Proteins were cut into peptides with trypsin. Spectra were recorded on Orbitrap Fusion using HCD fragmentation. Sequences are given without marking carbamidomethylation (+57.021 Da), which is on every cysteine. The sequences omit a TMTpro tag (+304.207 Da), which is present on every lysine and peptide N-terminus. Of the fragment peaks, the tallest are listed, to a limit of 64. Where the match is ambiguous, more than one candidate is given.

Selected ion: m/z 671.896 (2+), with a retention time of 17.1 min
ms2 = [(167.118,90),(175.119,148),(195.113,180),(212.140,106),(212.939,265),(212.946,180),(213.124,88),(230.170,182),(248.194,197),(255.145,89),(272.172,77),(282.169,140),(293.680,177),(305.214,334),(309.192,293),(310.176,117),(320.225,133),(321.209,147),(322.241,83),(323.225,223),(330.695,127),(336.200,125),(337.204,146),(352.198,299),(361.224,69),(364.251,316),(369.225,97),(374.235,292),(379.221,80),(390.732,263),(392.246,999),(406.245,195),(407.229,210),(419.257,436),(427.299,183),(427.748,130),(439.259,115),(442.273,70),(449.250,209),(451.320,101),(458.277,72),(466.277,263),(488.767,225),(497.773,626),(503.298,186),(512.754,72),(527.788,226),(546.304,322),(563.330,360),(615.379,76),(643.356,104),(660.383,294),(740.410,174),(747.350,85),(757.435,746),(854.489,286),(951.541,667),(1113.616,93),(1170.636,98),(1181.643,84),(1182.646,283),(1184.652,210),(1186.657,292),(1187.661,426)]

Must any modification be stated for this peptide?
No, nothing to report.

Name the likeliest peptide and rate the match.
SPPPPPPPPR (near certain, 99%)

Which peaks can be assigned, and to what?
int PP-CO = 167.118; y1 = 175.119; int PP = 195.113; y2-NH3 = 255.145; y2 = 272.172; y5 2+ = 282.169; cleaved tag = 305.214; y6 2+ = 330.695; y3-NH3 = 352.198; a1 = 364.251; y3 = 369.225; y7 2+ = 379.221; b1 = 392.246; y8 2+ = 427.748; y4-NH3 = 449.250; y4 = 466.277; y5-NH3 = 546.304; y5 = 563.330; y6-NH3 = 643.356; y6 = 660.383; y7-NH3 = 740.410; y7 = 757.435; y8 = 854.489; y9 = 951.541

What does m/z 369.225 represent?
The peak at m/z 369.225 is y3: the last 3 residues (PPR), charge 1+.

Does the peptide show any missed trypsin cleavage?
No, none.